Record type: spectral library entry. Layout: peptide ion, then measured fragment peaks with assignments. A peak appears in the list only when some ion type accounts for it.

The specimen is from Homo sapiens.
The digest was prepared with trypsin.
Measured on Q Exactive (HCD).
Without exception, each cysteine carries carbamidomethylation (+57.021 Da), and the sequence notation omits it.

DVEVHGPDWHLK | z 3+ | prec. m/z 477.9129
159.093/1.00 imm(W)
187.112/0.59 a2
147.115/0.54 y1
129.104/0.37 y1-H2O
130.088/0.22 y1-NH3
110.073/0.21 imm(H)
495.259/0.17 y8(2+)
852.447/0.14 y7
600.305/0.09 y10-H2O(2+)
260.199/0.07 y2
215.106/0.07 b2
609.315/0.07 y10(2+)
366.181/0.05 int(EVH)
795.420/0.05 y6
583.334/0.05 y4
Confidence: very strong, 99%

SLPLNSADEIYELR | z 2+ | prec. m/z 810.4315
136.077/1.00 imm(Y)
1209.594/0.80 y10
710.373/0.77 y12(2+)
1191.542/0.71 y10-H2O
175.121/0.48 y1
1008.503/0.43 y8
1095.527/0.40 y9
173.130/0.38 a2
701.843/0.32 y12-NH3(2+)
325.190/0.32 int(PLN)
937.448/0.29 y7
580.306/0.24 y4
Confidence: very strong, 99%

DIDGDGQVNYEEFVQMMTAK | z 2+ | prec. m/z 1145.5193
1490.660/1.00 y12
1589.726/0.58 y13
1213.583/0.51 y10
1376.626/0.50 y11
201.126/0.43 a2
1084.512/0.37 y9
709.343/0.35 y6
955.479/0.27 y8
319.201/0.24 y3
581.289/0.23 y5
808.405/0.22 y7
450.246/0.20 y4
701.291/0.19 b7
229.121/0.19 b2
800.350/0.19 b8
782.346/0.18 b8-H2O
683.278/0.17 b7-H2O
1774.805/0.15 y15
344.151/0.14 b3
1136.528/0.14 prec-H2O(2+)
692.327/0.13 y6-NH3
186.089/0.12 int(GQ)
Confidence: very strong, 99%

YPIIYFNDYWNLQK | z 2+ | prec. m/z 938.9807
129.104/1.00 y1-H2O
261.125/0.84 b2
1390.650/0.83 y10
374.212/0.68 b3
136.077/0.59 imm(Y)
1227.601/0.59 y9
1503.709/0.59 y11
1080.512/0.42 y8
324.232/0.34 int(PII)
233.130/0.32 a2
147.114/0.28 y1
688.382/0.25 y5
851.439/0.25 y6
Confidence: very strong, 98%

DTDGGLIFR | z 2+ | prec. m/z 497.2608
86.097/1.00 imm(L/I)
175.121/0.22 y1
777.433/0.19 y7
662.408/0.18 y6
189.090/0.18 a2
120.082/0.14 imm(F)
217.084/0.09 b2
199.074/0.09 b2-H2O
74.061/0.07 imm(T)
88.040/0.05 a1
435.275/0.05 y3
605.380/0.05 y5
322.192/0.04 y2
158.095/0.04 y1-NH3
Confidence: very strong, 99%